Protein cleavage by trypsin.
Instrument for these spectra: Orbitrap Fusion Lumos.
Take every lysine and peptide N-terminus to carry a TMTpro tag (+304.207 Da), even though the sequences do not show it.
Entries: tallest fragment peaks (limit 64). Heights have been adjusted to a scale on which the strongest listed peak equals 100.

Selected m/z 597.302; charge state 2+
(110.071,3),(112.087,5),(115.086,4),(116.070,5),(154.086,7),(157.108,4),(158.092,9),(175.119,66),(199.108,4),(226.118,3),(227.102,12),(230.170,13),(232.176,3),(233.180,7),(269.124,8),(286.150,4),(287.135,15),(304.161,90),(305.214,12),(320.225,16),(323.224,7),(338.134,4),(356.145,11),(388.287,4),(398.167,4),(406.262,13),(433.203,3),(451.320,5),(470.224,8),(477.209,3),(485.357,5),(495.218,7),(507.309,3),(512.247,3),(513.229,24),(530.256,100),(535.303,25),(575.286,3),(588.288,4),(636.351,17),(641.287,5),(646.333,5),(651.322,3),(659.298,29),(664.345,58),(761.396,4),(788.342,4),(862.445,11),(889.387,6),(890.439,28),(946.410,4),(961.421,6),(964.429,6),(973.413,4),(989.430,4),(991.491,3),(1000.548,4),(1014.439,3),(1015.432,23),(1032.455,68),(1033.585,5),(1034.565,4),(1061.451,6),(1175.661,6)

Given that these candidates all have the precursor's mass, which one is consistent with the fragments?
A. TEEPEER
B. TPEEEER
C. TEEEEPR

A fits best. b and y ions with a match: 11 for A, 7 for B and 7 for C.

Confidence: almost certain
Matched peaks: 530.256 y4; 304.161 y2; 175.119 y1; 664.345 b3; 659.298 y5; 890.439 b5; 535.303 b2; 513.229 y4-NH3; 636.351 a3; 287.135 y2-NH3; 406.262 b1; 227.102 int EP; 305.214 whole tag; 356.145 int EEP; 862.445 a5; 158.092 y1-NH3; 641.287 y5-H2O; 646.333 b3-H2O; 112.087 imm(R-NH3); 788.342 y6; 199.108 int EP-CO; 761.396 b4; 157.108 y1-H2O; 286.150 y2-H2O; 338.134 int EEP-H2O; 507.309 a2; 512.247 y4-H2O; 433.203 y3